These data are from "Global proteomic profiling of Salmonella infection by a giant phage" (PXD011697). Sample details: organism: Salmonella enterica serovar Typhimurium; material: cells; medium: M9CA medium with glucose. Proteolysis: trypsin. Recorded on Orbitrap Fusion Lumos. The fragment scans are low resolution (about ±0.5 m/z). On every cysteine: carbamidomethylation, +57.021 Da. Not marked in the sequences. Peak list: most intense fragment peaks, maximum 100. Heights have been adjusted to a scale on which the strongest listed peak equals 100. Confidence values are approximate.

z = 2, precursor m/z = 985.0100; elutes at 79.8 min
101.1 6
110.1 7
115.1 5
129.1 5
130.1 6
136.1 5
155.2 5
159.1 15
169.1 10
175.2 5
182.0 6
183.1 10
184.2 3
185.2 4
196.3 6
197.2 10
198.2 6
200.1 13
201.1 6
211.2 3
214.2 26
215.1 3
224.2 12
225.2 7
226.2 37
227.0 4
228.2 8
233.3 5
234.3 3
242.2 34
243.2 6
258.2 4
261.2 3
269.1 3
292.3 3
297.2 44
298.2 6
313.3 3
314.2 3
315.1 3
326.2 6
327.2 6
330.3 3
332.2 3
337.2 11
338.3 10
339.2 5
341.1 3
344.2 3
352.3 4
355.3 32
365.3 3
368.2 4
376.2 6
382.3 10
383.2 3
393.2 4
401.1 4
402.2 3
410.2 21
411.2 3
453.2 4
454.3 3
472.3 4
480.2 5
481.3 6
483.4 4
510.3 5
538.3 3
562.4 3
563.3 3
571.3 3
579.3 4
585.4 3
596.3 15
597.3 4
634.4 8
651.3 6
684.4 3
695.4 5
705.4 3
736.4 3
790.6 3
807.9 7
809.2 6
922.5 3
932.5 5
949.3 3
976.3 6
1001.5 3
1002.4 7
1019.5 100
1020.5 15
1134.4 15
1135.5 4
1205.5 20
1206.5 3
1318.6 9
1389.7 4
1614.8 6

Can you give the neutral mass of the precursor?
Computed: 1968.005 Da. Method: (m/z − 1.00728) × 2.

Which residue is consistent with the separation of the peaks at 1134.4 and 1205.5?
Spacing 71.1 -> alanine (A), residue mass 71.0.

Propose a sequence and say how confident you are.
QLLPQAIADPLNSQSW[Dioxidation]R
Chance of being right: 0.90
Close rivals: none close

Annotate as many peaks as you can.
* 101.1 = a1
* 175.2 = y1
* 214.2 = a2
* 224.2 = b2-H2O
* 242.2 = b2
* 337.2 = b3-H2O
* 355.3 = b3
* 376.2 = y2-NH3
* 393.2 = y2
* 480.2 = y3
* 510.3 = y8++
* 562.4 = b5-H2O
* 563.3 = b5-NH3
* 634.4 = b6-NH3
* 651.3 = b6
* 736.4 = a7
* 807.9 = y14++
* 809.2 = y6
* 932.5 = b9-H2O
* 1001.5 = y8-H2O
* 1002.4 = y8-NH3
* 1019.5 = y8
* 1020.5 = y8 isotope
* 1134.4 = y9
* 1135.5 = y9 isotope
* 1205.5 = y10
* 1206.5 = y10 isotope
* 1318.6 = y11
* 1389.7 = y12
* 1614.8 = y14

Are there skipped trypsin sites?
No missed cleavages.